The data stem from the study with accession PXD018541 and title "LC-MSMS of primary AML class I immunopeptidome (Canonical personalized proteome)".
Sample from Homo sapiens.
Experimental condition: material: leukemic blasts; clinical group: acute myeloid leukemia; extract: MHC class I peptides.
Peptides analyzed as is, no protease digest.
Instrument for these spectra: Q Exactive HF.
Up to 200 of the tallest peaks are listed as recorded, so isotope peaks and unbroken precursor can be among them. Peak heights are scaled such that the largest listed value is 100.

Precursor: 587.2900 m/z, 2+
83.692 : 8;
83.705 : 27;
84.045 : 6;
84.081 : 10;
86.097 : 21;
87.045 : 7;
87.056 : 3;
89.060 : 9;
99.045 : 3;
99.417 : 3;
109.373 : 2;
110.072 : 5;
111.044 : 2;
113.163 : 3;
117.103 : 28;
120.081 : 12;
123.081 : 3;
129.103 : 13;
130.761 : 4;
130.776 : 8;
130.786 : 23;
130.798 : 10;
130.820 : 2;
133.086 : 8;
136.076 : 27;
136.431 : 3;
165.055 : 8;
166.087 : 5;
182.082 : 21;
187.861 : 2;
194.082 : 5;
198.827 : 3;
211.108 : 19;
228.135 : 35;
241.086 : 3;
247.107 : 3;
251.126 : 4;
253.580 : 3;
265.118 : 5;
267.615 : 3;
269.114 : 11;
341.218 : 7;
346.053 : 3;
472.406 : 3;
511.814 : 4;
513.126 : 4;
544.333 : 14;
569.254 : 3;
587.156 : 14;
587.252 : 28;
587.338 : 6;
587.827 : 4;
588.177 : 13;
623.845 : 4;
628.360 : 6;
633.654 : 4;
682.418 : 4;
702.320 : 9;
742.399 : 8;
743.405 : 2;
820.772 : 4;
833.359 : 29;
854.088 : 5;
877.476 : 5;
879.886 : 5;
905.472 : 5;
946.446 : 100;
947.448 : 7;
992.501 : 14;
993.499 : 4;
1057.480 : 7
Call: VQIMRNYSY (near certain, 99%)
Monoisotopic mass: 1172.5648 Da
Matched intensity: 49%
Bonds covered: 7 of 8
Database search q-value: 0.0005
From protein: Junction plakoglobin (JUP, P14923)
Measured neutral mass: 1172.565 Da
Stretches of unproven order: V1-Q2
Peaks accounted for:
182.08 y_1
269.11 y_2
702.32 y_5
833.36 y_6
946.45 y_7
228.14 b_2
341.22 b_3
628.36 b_5
742.40 b_6
905.47 b_7
992.50 b_8
1057.48 y_8-17
211.11 b_2-17
877.48 a_7
84.05 Q-17 immonium
86.10 L/I immonium
87.06 N immonium
136.08 Y immonium
743.41 b_6+i
947.45 y_7+i
993.50 b_8+i